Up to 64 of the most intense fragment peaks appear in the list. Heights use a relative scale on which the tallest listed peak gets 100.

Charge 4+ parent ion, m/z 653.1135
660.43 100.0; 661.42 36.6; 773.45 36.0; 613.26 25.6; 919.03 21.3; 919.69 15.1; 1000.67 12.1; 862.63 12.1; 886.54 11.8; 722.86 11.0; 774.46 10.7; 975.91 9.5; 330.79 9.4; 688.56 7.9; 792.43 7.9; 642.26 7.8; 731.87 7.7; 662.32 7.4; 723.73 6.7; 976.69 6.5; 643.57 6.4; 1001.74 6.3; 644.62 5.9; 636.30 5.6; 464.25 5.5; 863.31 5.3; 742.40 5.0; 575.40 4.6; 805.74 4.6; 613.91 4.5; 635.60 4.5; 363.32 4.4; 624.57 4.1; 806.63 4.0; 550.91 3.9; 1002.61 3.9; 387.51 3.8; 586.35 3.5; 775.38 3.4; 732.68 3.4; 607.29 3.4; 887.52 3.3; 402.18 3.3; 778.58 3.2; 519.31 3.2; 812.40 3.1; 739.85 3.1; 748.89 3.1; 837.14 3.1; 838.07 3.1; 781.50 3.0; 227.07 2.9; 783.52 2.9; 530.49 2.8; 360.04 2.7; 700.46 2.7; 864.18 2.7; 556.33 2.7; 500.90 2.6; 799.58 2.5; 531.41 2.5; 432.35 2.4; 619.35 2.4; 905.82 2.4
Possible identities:
1. LRREEVGFIFQSFNLLPMLTAK, very high, 99%
Molecular formula: C121H193N31O31S | Monoisotopic mass: 2608.4199 Da | Error: +1.9 ppm | Bond coverage: 6 of 21 | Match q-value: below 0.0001 | Precursor neutral mass: 2608.425 Da
Fragment ions: 432.35 y4, 660.43 y6, 330.79 y6++, 773.45 y7, 886.54 y8, 1000.67 y9, 783.52 b6, 862.63 b14++, 919.03 b15++, 613.26 b15+++, 975.91 b16++, 722.86 b12-H2O++, 661.42 y6 isotope, 774.46 y7 isotope, 887.52 y8 isotope, 1001.74 y9 isotope

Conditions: In terms of species, the sample is from Cutibacterium granulosum DSM 20700. Digest: trypsin. Fragmentation was carried out by CID, with Orbitrap Fusion Lumos as the instrument. Fragment tolerance: 0.5 m/z.